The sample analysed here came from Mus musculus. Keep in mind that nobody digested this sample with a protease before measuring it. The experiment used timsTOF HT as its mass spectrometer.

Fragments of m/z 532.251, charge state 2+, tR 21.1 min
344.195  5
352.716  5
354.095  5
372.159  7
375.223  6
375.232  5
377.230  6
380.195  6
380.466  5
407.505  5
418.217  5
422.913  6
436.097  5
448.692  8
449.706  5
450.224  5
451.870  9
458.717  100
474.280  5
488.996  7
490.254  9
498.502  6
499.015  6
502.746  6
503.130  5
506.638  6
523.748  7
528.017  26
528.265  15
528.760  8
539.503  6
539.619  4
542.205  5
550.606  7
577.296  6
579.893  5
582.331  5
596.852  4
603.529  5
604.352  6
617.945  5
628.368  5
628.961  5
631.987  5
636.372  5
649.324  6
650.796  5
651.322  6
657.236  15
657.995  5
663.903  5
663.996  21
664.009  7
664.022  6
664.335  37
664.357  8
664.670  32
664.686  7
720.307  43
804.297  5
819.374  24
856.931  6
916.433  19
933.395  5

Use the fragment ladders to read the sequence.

Neutral precursor mass: 1062.487 Da, from m/z 532.251 at charge 2+.

y series, reading in from the C-terminus, initial value water plus a proton (19.018):
y 375.223: +356.205 = a gap (residues unknown)
y 490.254: +115.031 = D
y 720.307: +230.053 = a mass that would fit D + D
y 819.374: +99.067 = V
y 916.433: +97.059 = P
Interval from the last y ion to the full peptide (MH+): 147.06 = F

With a proton (1.007) as the starting point, the b ladder from the N-terminus reads:
b 344.195: +343.188 = a gap (residues unknown)
b 804.297: +460.102 = a gap (residues unknown)
From the final b ion to the whole peptide (MH+ minus water): 241.19 = a gap that fits K + L/I (order open)

From b 804.297, y 375.223 and the neutral mass: 115.02 = D

Sequence with mass gaps: FPV(230.053 Da)DD(241.19 Da).

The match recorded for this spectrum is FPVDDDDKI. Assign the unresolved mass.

- DD: calculated 230.054, observed 230.053
- KI: calculated 241.179, observed 241.19
The peptide's calculated mass is 1062.487 Da.

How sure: very strong
Annotated peaks: 375.223 = y3 | 490.254 = y4 | 720.307 = y6 | 819.374 = y7 | 916.433 = y8 | 458.717 = y8^2+ | 344.195 = b3 | 804.297 = b7 | 449.706 = y8-H2O^2+ | 523.748 = prec-NH3^2+ | 657.236 = internal PVDDDD